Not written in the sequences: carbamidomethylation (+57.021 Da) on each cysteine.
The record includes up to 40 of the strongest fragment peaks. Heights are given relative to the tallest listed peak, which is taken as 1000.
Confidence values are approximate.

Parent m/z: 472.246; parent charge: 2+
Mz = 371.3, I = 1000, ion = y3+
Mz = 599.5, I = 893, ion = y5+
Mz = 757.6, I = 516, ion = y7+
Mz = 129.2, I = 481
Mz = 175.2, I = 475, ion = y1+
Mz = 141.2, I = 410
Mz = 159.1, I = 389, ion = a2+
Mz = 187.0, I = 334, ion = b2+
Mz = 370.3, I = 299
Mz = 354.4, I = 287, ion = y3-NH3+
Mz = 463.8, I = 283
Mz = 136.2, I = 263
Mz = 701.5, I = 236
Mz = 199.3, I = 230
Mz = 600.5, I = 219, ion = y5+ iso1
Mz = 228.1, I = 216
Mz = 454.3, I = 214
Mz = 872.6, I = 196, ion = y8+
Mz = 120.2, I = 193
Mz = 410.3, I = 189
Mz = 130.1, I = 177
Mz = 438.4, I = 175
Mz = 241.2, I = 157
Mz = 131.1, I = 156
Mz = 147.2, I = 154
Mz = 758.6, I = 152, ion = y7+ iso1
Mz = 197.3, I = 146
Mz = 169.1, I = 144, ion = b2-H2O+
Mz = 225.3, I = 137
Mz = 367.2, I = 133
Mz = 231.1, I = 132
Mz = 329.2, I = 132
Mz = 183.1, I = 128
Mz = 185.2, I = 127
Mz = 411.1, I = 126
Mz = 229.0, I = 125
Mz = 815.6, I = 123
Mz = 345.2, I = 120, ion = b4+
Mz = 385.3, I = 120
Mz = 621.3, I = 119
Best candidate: ADGTEVPVR, 99%
Modifications: none | Chemical formula: C39H66N12O15 | Theoretical neutral mass: 942.4771 Da | Intensity explained: 47% | Bonds covered: 5 of 8 | Source protein: Copper-binding protein MbnP-like domain-containing protein (DR_A0302, Q9RYL0) | Position in protein: 97-105 | Species: Deinococcus radiodurans | Measured neutral mass: 942.477 Da | Order taken from the database: G3-T4, E5-V6, P7-V8

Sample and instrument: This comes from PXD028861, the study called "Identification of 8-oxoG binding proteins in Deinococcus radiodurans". Sample: Deinococcus radiodurans R1 = ATCC 13939 = DSM 20539. The sample: strain: R1 (ATCC 13939); material: whole-cell lysate; genotype: wild type; treatment: 8-oxoG-modified RNA bait; medium: TGY; time: harvested at OD600 0.8; extract: RNA affinity pull-down eluate. The digesting enzyme was trypsin. Fragmentation was done with HCD. Fragment tolerance: 0.5 m/z.